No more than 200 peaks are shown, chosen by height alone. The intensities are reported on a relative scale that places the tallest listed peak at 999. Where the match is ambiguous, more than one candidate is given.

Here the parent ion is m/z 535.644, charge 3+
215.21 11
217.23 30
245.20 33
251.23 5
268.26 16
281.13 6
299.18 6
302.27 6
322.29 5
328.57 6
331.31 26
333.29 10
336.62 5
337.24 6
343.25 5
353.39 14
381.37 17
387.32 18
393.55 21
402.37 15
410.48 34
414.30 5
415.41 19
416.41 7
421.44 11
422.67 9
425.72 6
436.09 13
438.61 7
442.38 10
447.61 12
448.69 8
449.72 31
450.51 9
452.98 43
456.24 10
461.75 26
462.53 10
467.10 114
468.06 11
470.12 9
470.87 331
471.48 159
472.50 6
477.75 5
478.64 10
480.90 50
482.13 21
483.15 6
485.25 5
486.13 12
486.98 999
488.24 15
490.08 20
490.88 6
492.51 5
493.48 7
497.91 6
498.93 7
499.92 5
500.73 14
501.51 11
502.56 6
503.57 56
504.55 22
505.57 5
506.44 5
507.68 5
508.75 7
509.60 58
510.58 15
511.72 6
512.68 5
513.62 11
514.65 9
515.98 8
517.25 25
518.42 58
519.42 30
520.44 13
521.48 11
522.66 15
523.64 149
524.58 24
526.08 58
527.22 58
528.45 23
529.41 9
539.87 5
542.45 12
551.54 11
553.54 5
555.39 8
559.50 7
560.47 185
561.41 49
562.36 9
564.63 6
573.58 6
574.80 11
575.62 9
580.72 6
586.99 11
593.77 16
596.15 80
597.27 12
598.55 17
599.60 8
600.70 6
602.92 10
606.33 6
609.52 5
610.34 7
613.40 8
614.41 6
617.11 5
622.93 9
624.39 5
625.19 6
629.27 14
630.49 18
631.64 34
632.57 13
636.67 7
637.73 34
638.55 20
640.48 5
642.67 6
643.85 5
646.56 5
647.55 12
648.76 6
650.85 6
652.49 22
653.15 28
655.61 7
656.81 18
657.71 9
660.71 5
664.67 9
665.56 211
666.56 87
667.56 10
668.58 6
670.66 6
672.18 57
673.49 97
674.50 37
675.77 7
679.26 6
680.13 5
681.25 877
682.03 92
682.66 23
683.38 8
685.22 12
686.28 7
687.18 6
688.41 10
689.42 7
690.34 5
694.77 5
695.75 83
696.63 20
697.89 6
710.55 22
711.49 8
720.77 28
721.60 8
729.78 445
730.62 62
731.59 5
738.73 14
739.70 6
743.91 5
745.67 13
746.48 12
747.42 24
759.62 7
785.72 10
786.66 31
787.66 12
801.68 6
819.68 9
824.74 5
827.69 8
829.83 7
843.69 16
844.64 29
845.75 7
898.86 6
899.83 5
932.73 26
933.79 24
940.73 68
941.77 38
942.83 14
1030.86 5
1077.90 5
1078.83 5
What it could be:
#1 FPGLIHPGLIGTAPSK (0.99)
Mods: none
Matched intensity: 61%
Bond coverage: 10 of 15
Residues the ladder does not order: I5-H6, P7-G8, T12-A13, P14-K16
Fragment annotation: y3 331.31; y5 503.57; y6 560.47; y7 673.49; y8 786.66; y10 940.73; y10(2+) 470.87; y12(2+) 596.15; y13(2+) 652.49; y14(2+) 681.25; y15(2+) 729.78; y15(3+) 486.98; b2 245.20; b6 665.56; b8(2+) 410.48; b9 932.73; b9(2+) 467.10; b10(2+) 523.64; y5+i 504.55; y6+i 561.41; b6+i 666.56; y7+i 674.50; y8+i 787.66; y10+i 941.77

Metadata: The sample is from Selaginella moellendorffii. The sample: run type: fraction series; material: green tissue; extract: native protein extract, size exclusion chromatography; fraction: SEC fraction 23. Digestion protease: trypsin. Acquisition was done on Orbitrap Fusion Lumos. Fragment masses are of low resolution, good to about 0.5 m/z.